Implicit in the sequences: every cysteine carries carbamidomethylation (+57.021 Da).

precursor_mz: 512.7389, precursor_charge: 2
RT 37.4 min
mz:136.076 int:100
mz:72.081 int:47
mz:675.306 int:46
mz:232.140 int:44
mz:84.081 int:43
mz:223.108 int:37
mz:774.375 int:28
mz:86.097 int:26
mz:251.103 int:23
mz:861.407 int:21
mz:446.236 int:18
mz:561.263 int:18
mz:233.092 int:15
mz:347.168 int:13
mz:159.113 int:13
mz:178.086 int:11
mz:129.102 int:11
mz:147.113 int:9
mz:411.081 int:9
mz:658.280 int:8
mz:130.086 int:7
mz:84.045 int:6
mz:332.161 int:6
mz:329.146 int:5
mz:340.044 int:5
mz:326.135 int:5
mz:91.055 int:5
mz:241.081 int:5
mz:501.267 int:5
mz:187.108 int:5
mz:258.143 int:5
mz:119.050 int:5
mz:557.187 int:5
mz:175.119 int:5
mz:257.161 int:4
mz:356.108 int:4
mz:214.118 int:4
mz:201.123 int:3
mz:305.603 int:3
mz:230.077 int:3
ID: YSVNDVDGR
Confidence: 99%
Mods: none | Chemical formula: C42H65N13O17 | Calculated monoisotopic mass: 1023.4621 Da | Matched intensity: 72% | Protein match: Uncharacterized protein (PBR_0146, D8DXW1) | Residues: 500-508 | Order not shown by the fragments: none
Marked peaks: imm(V) at 72.08; imm(Y) at 136.08; int(SV-CO) at 159.11; y1 at 175.12; int(SV) at 187.11; int(VN) at 214.12; a2 at 223.11; int(ND) at 230.08; y2 at 232.14; b2-H2O at 233.09; b2 at 251.10; int(VND) at 329.15; b3-H2O at 332.16; y3 at 347.17; y4 at 446.24; y5 at 561.26; y6-NH3 at 658.28; y6 at 675.31; y7 at 774.38; y8 at 861.41

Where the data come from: Taxonomy: Segatella baroniae B14. Recorded for this sample: strain: B14; material: cells; medium: M2-B. Proteolysis: trypsin. How were the spectra acquired? On Q Exactive HF, using HCD.